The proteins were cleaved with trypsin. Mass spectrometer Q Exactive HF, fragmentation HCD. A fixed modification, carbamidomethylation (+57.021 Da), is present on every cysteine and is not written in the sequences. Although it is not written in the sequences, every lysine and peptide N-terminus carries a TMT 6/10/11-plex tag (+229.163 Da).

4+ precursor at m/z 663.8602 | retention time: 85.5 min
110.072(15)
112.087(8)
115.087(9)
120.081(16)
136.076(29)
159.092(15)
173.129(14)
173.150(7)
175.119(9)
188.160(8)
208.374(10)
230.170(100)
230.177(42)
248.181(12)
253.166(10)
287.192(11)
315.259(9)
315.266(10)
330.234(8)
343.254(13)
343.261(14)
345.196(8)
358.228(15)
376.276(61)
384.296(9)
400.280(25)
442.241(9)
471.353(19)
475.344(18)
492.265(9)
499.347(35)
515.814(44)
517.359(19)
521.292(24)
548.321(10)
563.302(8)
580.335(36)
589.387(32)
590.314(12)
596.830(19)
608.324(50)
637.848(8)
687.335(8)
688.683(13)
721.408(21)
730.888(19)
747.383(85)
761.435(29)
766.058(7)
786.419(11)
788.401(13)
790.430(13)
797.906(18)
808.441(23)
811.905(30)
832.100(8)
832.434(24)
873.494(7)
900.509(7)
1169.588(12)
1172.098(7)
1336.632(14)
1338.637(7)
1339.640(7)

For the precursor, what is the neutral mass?
From (m/z − 1.00728) × 4 we get 2651.412 Da.

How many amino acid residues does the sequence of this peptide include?
19 residues long.

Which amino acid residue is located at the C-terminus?
K, that is, lysine.

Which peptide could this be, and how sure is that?
* GAYSLSIRDWDEIRGDNVK [0.99]

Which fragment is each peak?
376.276	y1
475.344	y2
589.387	y3
761.435	y5
515.814	y7²⁺
580.335	y8²⁺
637.848	y9²⁺
730.888	y10²⁺
788.401	y11²⁺
287.192	b1
358.228	b2
521.292	b3
608.324	b4
721.408	b5
808.441	b6
596.830	b9²⁺
747.383	b11²⁺
811.905	b12²⁺
688.683	b16³⁺
900.509	y6-NH3
590.314	b4-H2O
790.430	b6-H2O
330.234	a2
442.241	int IRGD
112.087	immonium R-NH3
136.076	immonium Y
159.092	immonium W
230.170	cleaved tag